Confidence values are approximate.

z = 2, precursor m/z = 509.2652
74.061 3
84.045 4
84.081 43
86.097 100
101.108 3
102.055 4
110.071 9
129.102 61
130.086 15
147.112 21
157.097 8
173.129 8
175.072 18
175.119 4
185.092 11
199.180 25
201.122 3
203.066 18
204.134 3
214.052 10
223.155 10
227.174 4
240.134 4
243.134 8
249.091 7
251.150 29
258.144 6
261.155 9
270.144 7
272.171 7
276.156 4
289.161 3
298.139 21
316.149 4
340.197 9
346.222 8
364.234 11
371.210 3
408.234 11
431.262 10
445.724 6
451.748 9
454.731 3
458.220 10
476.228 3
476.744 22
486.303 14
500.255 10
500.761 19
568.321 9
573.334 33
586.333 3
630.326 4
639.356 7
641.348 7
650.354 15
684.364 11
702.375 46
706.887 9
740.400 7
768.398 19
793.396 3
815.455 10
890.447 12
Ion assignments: y1 = 147.112, y4 = 486.303, y5 = 573.334, y6 = 702.375, y7 = 815.455, y7++ = 408.234, y8++ = 451.748, b2 = 203.066, b3 = 316.149, y1-H2O = 129.102, y1-NH3 = 130.086, y6-H2O = 684.364, b3-H2O = 298.139, a2 = 175.072, precursor-H2O++ = 500.255, internal-SP-CO = 157.097, internal-SI-CO = 173.129, internal-SP = 185.092, internal-SI = 201.122, internal-IE = 243.134, internal-PNK = 340.197, immonium E-H2O = 84.045, immonium K-NH3 = 84.081, immonium L/I = 86.097, immonium K = 101.108, immonium E = 102.055
Suggested sequence: DSIESPNKK
Confidence: 0.99
Close rivals: nothing close
Modified residues: none
Chemical formula: C42H72N12O17
Explained intensity: 60%
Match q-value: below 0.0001
Observed mass: 1016.516 Da
Residues whose order the peaks leave open: P6-K8

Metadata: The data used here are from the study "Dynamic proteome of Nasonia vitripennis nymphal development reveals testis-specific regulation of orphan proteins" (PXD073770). Species of origin: Nasonia vitripennis. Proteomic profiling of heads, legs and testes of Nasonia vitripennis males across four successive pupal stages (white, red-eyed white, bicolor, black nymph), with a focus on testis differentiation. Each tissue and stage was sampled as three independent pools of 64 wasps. Digestion enzyme: trypsin. Acquisition instrument: Q Exactive HF.